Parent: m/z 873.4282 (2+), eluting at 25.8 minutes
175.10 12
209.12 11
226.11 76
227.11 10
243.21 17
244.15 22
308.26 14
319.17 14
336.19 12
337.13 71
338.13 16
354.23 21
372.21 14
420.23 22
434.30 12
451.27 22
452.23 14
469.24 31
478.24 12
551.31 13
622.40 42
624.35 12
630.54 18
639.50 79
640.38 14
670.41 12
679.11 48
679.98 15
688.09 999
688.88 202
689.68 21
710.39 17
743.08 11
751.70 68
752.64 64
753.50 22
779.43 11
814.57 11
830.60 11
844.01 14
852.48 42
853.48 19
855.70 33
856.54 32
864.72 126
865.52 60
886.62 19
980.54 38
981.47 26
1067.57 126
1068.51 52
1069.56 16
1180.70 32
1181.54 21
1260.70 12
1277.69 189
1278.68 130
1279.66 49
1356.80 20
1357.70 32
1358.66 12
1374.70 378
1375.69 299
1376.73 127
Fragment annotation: 226.11 (b_2-H2O+), 244.15 (b_2+), 354.23 (b_3-H2O+), 420.23 (y_4+), 451.27 (b_4-H2O+), 469.24 (b_4+), 551.31 (y_5+), 622.40 (y_6+), 639.50 (y_12++), 679.11 (y_13-H2O++), 688.09 (y_13++), 852.48 (y_8+), 853.48 (y_8+ iso1), 864.72 (p-H2O++), 980.54 (y_9+), 981.47 (y_9+ iso1), 1067.57 (y_10+), 1068.51 (y_10+ iso1), 1180.70 (y_11+), 1181.54 (y_11+ iso1), 1277.69 (y_12+), 1278.68 (y_12+ iso1), 1357.70 (y_13-NH3+), 1358.66 (y_13-NH3+ iso1), 1374.70 (y_13+), 1375.69 (y_13+ iso1)
Possible sequences:
* ENKPPLSQTEAMSGTR (0.99)
PTMs: none
Neutral mass: 1744.842 Da
Order taken from the database: E1-N2, T9-E10, S13-R16

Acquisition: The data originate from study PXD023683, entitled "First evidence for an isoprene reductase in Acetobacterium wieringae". Conditions of this sample: organism: enrichment culture (Acetobacterium wieringae and Comamonas sp.); material: cells; medium: H2/bicarbonate minimal medium; treatment: no isoprene; time: 10 days. Cleavage enzyme: trypsin. Data were collected with HCD fragmentation on Orbitrap Fusion Lumos. The fragment scans are low resolution (about ±0.5 m/z).